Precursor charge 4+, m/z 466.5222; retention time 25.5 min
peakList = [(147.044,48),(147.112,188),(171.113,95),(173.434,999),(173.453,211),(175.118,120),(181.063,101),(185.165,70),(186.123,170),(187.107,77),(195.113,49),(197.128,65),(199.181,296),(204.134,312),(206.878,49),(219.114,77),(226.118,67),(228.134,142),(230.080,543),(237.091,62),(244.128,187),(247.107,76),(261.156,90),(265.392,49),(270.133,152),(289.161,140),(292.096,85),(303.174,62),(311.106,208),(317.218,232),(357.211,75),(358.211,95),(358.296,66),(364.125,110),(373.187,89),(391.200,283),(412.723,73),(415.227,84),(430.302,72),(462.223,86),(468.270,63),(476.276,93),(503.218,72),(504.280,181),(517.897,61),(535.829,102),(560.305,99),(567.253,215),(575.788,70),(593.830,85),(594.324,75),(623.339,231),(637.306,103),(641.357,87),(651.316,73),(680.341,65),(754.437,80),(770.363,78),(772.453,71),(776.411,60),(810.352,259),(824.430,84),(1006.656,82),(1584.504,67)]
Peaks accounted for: 147.112: y1 +K, 204.134: y2 +G, 317.218: y3 +L, 430.302: y4 +I, 772.453: y7 +ENV, 535.829: y10^2+ +GLK, 186.123: b2 +GK, 567.253: b5 +EDH, 680.341: b6 +L, 187.107: y2-NH3, 754.437: y7-H2O
Peptide: GKEDHLIGLKENVILGK (0.99)
Elemental formula: C83H143N23O25
Calculated monoisotopic mass: 1862.0625 Da
Matched intensity: 19%
Protein's organism: Clostridioides difficile
Stretches of unproven order: G1-K2, E3-H5, G8-K10, E11-V13

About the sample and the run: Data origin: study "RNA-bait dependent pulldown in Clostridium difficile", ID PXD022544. In terms of species, the sample is from Clostridioides difficile 630. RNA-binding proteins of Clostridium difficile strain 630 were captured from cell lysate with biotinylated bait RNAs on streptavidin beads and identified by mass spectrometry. Proteins were digested with trypsin. MS instrument: Orbitrap Fusion | fragmentation: HCD.